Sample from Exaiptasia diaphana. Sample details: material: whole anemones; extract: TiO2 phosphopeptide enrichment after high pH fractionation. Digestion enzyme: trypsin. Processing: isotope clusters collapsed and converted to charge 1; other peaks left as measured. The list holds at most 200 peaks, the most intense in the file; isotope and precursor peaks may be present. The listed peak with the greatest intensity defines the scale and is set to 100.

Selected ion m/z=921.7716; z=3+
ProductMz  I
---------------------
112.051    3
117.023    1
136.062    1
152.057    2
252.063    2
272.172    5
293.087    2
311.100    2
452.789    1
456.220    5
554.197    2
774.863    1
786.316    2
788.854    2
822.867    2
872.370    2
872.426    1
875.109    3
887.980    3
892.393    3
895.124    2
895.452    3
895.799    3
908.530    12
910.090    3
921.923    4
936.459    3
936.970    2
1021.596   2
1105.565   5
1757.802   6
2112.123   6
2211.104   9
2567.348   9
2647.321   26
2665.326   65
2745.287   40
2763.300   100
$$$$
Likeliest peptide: ERTS(ph)PLGAPGSTFGHS(ph)LPNLQAIPR (35%); ERTS(ph)PLGAPGS(ph)TFGHSLPNLQAIPR (15%); ERTS(ph)PLGAPGST(ph)FGHSLPNLQAIPR (5%)
These differ only in where the modification sits.
Peak annotations (first sequence): 272.172 [y2]; 456.220 [b4-H3PO4]; 554.197 [b4]; 822.867 [b16-H3PO4++]; 892.393 [b8]; 908.530 [y8]; 936.459 [y17++]; 1105.565 [y21++]; 1757.802 [b17-H3PO4]; 2112.123 [y21-H3PO4]; 2763.300 [precursor]